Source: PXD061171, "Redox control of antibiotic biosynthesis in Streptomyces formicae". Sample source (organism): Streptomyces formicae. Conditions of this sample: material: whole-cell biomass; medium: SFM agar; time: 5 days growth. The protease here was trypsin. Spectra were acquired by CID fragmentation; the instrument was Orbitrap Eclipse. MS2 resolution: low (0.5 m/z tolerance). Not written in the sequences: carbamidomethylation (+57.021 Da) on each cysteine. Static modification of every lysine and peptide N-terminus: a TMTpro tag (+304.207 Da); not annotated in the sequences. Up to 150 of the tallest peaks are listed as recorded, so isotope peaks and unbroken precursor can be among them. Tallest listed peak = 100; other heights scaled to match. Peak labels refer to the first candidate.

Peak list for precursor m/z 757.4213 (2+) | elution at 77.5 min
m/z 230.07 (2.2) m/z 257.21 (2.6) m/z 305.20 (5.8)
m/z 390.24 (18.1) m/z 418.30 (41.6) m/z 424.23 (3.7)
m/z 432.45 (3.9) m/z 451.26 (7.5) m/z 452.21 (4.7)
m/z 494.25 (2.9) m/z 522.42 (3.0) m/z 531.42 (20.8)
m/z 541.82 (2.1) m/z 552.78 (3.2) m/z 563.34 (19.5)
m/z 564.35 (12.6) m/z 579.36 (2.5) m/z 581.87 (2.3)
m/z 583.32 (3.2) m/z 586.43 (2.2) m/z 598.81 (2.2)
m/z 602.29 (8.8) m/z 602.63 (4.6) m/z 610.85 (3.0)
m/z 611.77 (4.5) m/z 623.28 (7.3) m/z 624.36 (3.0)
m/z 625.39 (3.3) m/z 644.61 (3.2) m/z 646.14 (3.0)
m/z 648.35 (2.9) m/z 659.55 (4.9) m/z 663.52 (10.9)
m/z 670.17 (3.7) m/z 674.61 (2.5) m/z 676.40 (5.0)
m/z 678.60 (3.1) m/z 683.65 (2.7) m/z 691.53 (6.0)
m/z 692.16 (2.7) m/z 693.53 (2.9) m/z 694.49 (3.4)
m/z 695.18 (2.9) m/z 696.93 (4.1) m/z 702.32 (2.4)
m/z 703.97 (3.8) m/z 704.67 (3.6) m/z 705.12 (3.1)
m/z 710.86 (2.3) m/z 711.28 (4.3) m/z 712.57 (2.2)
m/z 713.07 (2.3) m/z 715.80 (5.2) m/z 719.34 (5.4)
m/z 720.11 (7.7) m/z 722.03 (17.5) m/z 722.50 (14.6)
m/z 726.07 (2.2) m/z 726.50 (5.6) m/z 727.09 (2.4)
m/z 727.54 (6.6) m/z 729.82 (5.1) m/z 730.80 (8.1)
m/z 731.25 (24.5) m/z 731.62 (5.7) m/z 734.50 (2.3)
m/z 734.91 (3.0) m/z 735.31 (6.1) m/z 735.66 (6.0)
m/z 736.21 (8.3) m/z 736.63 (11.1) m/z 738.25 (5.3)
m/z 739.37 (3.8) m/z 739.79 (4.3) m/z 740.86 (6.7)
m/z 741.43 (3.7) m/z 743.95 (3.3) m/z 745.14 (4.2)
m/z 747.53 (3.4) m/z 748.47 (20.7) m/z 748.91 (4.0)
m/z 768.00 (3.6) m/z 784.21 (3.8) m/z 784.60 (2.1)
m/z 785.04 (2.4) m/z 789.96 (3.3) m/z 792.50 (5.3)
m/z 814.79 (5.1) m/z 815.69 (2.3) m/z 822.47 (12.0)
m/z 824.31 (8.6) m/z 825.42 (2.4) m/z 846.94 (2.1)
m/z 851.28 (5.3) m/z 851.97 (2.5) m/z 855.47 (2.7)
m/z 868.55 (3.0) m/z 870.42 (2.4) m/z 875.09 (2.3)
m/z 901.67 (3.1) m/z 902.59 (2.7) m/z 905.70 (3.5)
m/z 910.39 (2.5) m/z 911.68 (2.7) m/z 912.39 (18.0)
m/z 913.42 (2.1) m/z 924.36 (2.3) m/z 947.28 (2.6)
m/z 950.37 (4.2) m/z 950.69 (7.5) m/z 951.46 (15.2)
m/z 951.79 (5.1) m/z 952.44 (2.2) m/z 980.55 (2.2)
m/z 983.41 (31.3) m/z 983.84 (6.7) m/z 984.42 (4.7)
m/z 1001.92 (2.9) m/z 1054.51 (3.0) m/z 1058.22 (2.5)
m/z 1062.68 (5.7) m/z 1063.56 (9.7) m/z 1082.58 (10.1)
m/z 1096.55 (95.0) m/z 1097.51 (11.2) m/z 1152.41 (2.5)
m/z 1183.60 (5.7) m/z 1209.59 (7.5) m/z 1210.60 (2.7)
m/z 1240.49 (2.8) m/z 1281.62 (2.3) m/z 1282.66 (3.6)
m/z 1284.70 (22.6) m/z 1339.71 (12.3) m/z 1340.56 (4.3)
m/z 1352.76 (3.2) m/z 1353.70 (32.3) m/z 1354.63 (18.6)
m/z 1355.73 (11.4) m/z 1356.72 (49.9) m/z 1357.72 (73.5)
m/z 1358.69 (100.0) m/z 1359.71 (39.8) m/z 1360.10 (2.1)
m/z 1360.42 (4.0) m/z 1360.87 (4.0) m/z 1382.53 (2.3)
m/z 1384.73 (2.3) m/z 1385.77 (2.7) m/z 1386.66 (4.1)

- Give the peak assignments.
  y5 563.34, y7 855.47, y8 912.39, y9 983.41, y10 1096.55, b1 418.30, b2 531.42, b3 602.29, b5 822.47, b6 951.46, b7 1082.58, b8 1183.60, b10 1339.71, a1 390.24, prec-H2O++ 748.47, y8 isotope 913.42, y10 isotope 1097.51, b10 isotope 1340.56

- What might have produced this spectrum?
  ILAGYEMTGVR (confident, 99%)

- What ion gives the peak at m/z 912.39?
  The ion y8 accounts for m/z 912.39: the last 8 residues (GYEMTGVR), charge 1+.

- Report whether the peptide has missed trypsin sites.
  There are none.